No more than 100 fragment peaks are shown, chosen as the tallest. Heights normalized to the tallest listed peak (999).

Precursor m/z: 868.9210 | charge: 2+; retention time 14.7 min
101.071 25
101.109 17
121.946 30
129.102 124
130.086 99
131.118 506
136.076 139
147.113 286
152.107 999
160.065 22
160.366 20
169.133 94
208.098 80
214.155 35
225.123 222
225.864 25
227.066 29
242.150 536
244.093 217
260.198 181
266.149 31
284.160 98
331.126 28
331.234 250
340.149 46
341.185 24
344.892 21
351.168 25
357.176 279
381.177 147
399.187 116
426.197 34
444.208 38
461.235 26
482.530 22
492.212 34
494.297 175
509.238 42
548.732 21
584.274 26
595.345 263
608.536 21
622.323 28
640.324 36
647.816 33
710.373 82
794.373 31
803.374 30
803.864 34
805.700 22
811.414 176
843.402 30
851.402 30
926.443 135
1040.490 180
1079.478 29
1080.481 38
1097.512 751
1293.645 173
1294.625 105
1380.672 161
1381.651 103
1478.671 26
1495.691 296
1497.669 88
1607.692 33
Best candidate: LQDSK(cr)GNDTDTYALK
Estimated probability: 99%
Modified residues: crotonylation on K5
Elemental formula: C74H117N19O29
Precursor mass error: +0.6 ppm
Bond coverage: 13 of 14
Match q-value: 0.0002
From protein: Flagellin (fliC, P04949)
Protein positions: 307-321
Protein's organism: Escherichia coli
Order taken from the database: L1-Q2
Annotation:
y10 1097.51
b2 242.15
y13 1495.69
y1 147.11
b3 357.18
y5 595.35
y3 331.23
b2-NH3 225.12
internal QD 244.09
y2 260.20
y9 1040.49
y7 811.41
y4 494.30
y12 1380.67
internal DSK(cr)-H2O 381.18
imm. Y 136.08
y8 926.44
y1-H2O 129.10
internal DSK(cr) 399.19
y1-NH3 130.09
internal SK(cr) 284.16
y6 710.37
b3-NH3 340.15
b4 444.21
y10-NH3 1080.48
b5 640.32
a2 214.16
y14-NH3^2 803.86
b4-H2O 426.20
b7-NH3 794.37
internal SK(cr)-H2O 266.15
y14-H2O^2 803.37
b5-H2O 622.32
internal QDS 331.13
y13-NH3 1478.67
imm. Q 101.07
internal SK(cr)G 341.19
imm. K 101.11

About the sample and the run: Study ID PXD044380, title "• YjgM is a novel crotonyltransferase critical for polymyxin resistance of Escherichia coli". Sample origin: Escherichia coli. The study asks whether lysine crotonylation occurs in Escherichia coli and how the crotonyltransferase YjgM affects polymyxin resistance through crotonylation of PmrA. Crotonylated peptides were enriched from whole-cell protein digests and analysed by LC-MS/MS. Only one wild-type run is deposited here. Sample conditions: material: whole-cell protein; genotype: wild type; extract: crotonyl-lysine peptide enrichment. Digestion protease: trypsin. Run on Q Exactive, fragmented with HCD.